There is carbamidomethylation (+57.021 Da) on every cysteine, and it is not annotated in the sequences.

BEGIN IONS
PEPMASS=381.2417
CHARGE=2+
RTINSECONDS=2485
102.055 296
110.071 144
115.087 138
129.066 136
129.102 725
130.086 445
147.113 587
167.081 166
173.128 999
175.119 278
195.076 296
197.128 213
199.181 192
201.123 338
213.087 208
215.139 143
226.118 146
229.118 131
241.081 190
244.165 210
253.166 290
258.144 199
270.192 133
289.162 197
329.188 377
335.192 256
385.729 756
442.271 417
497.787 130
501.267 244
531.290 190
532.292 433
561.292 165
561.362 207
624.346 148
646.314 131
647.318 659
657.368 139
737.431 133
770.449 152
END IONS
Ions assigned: 147.113 = y1 +K; 335.192 = y3 +ST; 561.362 = y5 +II; 201.123 = b2 +TV; 129.102 = y1-H2O; 130.086 = y1-NH3; 173.128 = a2
Rank 1: TVIISTK (likely)

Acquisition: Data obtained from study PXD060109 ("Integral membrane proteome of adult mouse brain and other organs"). The sample under study is from Mus musculus. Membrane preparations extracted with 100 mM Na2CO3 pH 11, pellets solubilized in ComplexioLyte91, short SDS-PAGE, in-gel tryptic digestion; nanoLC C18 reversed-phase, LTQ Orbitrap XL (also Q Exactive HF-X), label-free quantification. Sample conditions: genotype: wild type; material: kidney; extract: integral membrane fraction (carbonate-extracted); time: adult. Protease for the digest: trypsin.